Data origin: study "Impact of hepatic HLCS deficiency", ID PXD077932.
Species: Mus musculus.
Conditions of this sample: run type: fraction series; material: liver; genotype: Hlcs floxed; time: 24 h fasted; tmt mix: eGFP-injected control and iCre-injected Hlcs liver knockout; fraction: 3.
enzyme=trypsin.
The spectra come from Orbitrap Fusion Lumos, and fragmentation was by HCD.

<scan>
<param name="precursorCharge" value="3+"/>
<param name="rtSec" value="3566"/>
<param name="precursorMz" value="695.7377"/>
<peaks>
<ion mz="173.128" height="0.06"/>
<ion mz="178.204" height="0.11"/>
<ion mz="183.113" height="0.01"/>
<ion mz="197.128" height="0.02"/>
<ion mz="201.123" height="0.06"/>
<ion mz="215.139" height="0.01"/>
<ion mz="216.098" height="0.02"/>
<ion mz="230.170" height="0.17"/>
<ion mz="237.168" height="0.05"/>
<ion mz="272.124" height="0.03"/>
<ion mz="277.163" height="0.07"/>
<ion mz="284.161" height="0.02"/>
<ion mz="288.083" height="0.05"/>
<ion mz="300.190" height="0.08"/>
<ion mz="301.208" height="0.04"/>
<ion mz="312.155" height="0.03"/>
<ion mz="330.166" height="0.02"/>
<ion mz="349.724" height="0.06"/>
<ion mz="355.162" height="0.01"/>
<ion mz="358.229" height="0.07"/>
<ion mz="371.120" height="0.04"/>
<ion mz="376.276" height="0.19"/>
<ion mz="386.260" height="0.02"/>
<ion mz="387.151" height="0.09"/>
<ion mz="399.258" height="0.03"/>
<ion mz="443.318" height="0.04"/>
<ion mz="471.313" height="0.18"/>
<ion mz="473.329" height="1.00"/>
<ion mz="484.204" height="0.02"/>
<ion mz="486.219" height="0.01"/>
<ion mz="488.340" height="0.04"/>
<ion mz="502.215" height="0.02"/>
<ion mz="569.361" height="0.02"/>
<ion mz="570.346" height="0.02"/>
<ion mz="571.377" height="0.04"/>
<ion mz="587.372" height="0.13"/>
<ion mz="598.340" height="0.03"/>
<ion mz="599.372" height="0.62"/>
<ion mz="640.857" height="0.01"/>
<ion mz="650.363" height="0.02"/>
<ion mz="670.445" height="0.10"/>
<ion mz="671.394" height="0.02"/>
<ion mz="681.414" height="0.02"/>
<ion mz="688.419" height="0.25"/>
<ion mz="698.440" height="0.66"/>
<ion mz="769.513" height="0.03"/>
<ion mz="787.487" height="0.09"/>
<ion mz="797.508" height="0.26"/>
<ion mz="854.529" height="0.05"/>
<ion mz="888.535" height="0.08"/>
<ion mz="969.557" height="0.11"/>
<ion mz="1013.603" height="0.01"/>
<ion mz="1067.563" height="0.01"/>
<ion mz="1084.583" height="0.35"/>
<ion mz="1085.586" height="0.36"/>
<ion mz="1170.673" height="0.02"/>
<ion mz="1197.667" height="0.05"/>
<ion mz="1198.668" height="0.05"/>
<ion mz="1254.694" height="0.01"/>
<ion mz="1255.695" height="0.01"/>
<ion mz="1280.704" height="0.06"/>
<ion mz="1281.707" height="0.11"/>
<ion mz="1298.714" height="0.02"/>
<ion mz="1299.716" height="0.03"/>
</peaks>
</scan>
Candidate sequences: {"[TMT6plex]-AGIQVVGDDLTVTNPK[TMT6plex]": "almost certain, 99%"}
Chemical formula: C86[13C]8H159N21[15N]2O29 | Mass error: +1.4 ppm | Matched intensity: 88% | Cleavages seen: 15 of 15 | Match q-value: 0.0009 | Organism: Mus musculus | Measured neutral mass: 2084.191 Da | Peptide ends: one end was not made by the enzyme | Stretches of unproven order: none
Annotated peaks:
376.276	y1 +K[TMT6plex]
473.329	y2 +P
237.168	y2^2
587.372	y3 +N
688.419	y4 +T
787.487	y5 +V
888.535	y6 +T
301.208	b1 +[TMT6plex]-A
358.229	b2 +G
471.313	b3 +I
599.372	b4 +Q
698.440	b5 +V
797.508	b6 +V
854.529	b7 +G
969.557	b8 +D
1084.583	b9 +D
1197.667	b10 +L
1298.714	b11 +T
569.361	y3-H2O
570.346	y3-NH3
671.394	y4-NH3
681.414	b5-NH3
1067.563	b9-NH3
1280.704	b11-H2O
443.318	a3
571.377	a4
670.445	a5
769.513	a6
173.128	int TV-CO
183.113	int TV-H2O
197.128	int LT-H2O
201.123	int TV
215.139	int LT
216.098	int TN
272.124	int VGD
288.083	int GDD
312.155	int DLT-H2O
330.166	int DLT
387.151	int VGDD
230.170	whole tag
1085.586	b9 iso1
1198.668	b10 iso1
1299.716	b11 iso1